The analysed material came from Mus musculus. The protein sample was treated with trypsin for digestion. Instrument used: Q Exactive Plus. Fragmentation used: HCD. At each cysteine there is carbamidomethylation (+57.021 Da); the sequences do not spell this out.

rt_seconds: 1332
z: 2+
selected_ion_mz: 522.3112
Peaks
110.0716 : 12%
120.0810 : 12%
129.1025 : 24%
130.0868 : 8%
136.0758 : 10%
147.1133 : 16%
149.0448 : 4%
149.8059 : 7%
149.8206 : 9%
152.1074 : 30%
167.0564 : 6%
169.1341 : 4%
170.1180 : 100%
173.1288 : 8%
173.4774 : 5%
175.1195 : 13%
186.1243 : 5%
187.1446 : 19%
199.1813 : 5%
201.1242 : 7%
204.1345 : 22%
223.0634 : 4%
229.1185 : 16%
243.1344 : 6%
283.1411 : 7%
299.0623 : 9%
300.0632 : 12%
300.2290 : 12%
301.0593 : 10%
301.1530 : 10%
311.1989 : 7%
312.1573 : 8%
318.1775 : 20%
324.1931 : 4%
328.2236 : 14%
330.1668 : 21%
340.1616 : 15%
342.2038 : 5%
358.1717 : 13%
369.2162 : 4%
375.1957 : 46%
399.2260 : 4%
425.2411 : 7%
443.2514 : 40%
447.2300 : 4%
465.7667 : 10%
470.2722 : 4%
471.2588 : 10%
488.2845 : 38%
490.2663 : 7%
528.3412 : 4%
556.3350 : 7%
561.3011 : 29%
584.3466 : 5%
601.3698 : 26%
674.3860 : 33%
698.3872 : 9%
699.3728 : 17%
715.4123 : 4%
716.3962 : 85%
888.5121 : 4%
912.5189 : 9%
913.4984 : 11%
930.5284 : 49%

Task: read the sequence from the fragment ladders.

Converting the precursor at m/z 522.3112 (2+) to neutral mass gives 1042.608 Da.

The y series goes from the C-terminus, and its starting value is water plus a proton (19.018):
y1 147.1133: +128.0955 = K
y2 204.1345: +57.0212 = G
y3 318.1775: +114.0430 = N
y4 375.1957: +57.0182 = G
y5 488.2845: +113.0888 = L/I
y6 601.3698: +113.0853 = L/I
y7 716.3962: +115.0264 = D
y? 930.5284: +214.1322 = perhaps L/I + T (order unknown)
What is left from the last y ion to MH+: 113.09 = L/I

b series, reading in from the N-terminus, initial value a proton (1.007):
b? 328.2236: +327.2163 = residues left unassigned
b? 443.2514: +115.0278 = D
b? 556.3350: +113.0836 = L/I

Reading, N- to C-terminus: L[gap 214.1322]DLLGNGK (unresolved stretches are given as masses). Each L may be isoleucine.

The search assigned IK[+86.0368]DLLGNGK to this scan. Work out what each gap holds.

214.1322 = K[+86.0368] (calculated 214.132)
Whole peptide: calculated 1042.602 Da, measured 1042.608.

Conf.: probable, 90%
Labelled peaks:
129.1025 y1-H2O
130.0868 y1-NH3
147.1133 y1
186.1243 y2-H2O
201.1242 int(DL-CO)
204.1345 y2
229.1185 int(DL)
300.2290 a2
301.1530 y3-NH3
311.1989 b2-NH3
318.1775 y3
328.2236 b2
330.1668 int(K[+86.0368]D)
342.2038 int(DLL)
358.1717 y4-NH3
375.1957 y4
399.2260 int(DLLG)
425.2411 b3-H2O
443.2514 b3
465.7667 y8++
471.2588 y5-NH3
488.2845 y5
528.3412 a4
556.3350 b4
584.3466 y6-NH3
601.3698 y6
698.3872 y7-H2O
699.3728 y7-NH3
716.3962 y7
912.5189 y8-H2O
913.4984 y8-NH3
930.5284 y8